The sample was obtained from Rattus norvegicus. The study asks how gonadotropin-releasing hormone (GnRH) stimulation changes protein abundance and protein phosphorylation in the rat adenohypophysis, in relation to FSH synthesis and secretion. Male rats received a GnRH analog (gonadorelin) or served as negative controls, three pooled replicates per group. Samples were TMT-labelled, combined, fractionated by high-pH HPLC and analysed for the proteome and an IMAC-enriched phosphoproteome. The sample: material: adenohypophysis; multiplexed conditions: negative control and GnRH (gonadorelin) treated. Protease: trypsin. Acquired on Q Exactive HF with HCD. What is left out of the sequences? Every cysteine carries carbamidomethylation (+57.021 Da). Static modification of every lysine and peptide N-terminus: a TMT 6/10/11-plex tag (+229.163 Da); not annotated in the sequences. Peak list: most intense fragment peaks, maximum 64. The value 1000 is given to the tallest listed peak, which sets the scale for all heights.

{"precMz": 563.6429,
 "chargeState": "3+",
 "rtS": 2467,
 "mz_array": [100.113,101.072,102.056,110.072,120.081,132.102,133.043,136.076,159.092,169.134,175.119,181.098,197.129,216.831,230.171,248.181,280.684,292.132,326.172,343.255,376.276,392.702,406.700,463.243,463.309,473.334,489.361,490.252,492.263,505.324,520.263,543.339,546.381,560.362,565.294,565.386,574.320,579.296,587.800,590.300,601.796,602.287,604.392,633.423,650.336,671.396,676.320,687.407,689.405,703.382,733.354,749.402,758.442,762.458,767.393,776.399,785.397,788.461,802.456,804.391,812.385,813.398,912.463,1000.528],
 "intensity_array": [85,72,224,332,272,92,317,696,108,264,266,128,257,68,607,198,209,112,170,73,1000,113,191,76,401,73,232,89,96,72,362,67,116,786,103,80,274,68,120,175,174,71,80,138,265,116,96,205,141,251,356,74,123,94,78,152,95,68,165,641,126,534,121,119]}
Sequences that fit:
  MEWGAPVEPSK 99%
Modifications: only the fixed ones | Chemical formula: C71[13C]8H123N15[15N]2O21S | Share of listed intensity explained: 39% | Source protein: G1 to S phase transition 2 (Gspt2, A0A096MJE3) | Position in protein: 110-120 | Taxon: Rattus norvegicus | Neutral mass: 1687.907 Da
Assignments: 102.056 Imm-E, 159.092 Imm-W, 230.171 intact tag, 280.684 y3^2, 326.172 int(PVE), 376.276 y1, 463.309 y2, 490.252 b2, 543.339 y3-NH3, 560.362 y3, 671.396 y4-H2O, 689.405 y4, 733.354 b4, 776.399 a5, 788.461 y5, 804.391 b5, 1000.528 b7